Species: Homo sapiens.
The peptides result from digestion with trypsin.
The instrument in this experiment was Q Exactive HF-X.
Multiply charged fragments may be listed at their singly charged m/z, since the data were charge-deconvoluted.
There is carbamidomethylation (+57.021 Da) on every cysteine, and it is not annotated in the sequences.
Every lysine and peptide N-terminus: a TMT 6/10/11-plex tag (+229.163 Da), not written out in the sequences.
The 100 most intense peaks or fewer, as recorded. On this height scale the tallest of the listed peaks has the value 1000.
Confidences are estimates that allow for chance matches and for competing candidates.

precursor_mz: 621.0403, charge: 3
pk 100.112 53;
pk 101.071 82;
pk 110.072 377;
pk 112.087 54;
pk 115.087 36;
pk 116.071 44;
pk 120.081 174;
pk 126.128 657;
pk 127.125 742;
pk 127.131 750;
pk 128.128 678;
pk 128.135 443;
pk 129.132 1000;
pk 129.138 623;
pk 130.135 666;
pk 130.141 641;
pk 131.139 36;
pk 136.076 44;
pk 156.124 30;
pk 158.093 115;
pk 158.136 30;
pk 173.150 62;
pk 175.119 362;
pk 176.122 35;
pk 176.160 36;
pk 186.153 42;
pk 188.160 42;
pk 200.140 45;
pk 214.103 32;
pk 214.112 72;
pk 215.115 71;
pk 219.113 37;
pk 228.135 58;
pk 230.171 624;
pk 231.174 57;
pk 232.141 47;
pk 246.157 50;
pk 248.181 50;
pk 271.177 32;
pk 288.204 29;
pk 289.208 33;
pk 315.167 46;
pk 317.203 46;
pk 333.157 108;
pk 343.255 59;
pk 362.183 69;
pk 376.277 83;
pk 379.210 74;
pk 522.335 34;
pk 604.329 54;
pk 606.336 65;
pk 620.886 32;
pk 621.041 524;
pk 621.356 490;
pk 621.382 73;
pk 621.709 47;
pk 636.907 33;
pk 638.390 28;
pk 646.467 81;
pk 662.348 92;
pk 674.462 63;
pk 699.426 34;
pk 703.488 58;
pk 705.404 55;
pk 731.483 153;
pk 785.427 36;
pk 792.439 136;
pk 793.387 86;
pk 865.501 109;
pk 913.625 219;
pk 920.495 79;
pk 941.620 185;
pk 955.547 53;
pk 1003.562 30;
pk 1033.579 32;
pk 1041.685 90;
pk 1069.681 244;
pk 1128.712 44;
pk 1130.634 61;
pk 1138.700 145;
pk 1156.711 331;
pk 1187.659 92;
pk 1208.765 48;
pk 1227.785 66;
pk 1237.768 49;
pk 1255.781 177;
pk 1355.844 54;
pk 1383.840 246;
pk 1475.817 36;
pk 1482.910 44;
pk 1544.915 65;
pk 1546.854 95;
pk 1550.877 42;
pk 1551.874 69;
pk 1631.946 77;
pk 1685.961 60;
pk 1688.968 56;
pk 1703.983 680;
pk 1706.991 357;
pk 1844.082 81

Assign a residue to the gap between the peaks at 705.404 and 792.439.
The gap amounts to 87.035; the matching residue is serine (S) at residue mass 87.032.

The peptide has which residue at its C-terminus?
Arginine, written R.

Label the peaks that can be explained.
101.07 = immonium Q, 112.09 = immonium R-NH3, 120.08 = immonium F, 126.13 = reporter, 127.13 = reporter, 127.13 = reporter, 128.13 = reporter, 128.14 = reporter, 129.13 = reporter, 129.14 = reporter, 130.14 = reporter, 130.14 = reporter, 131.14 = reporter, 158.09 = y1-NH3+, 175.12 = y1+, 176.12 = y1+ isotope, 230.17 = whole tag, 231.17 = whole tag isotope, 232.14 = y2+, 289.21 = a1+, 315.17 = int QSV, 317.20 = b1+, 362.18 = y3-NH3+, 379.21 = y3+, 606.34 = y5+, 621.04 = prec+++, 646.47 = a2+, 674.46 = b2+, 703.49 = a3+, 705.40 = y6+, 731.48 = b3+, 792.44 = y7+, 913.63 = a5+, 920.50 = y8+, 941.62 = b5+, 1033.58 = y9+, 1041.69 = a6+, 1069.68 = b6+, 1128.71 = a7+, 1130.63 = y10+, 1138.70 = b7-H2O+, 1156.71 = b7+, 1187.66 = y11+, 1227.79 = a8+, 1237.77 = b8-H2O+, 1255.78 = b8+, 1355.84 = a9+, 1383.84 = b9+, 1482.91 = b10+, 1544.92 = y12+

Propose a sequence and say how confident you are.
SKGPLQSVQVFGR
Confidence in the match: high, 99%

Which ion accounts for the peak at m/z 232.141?
m/z 232.141 represents y2+, namely the last 2 residues (GR), charge 1+.

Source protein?
Small ribosomal subunit protein uS9 (RPS16, P62249), residues 3 to 15.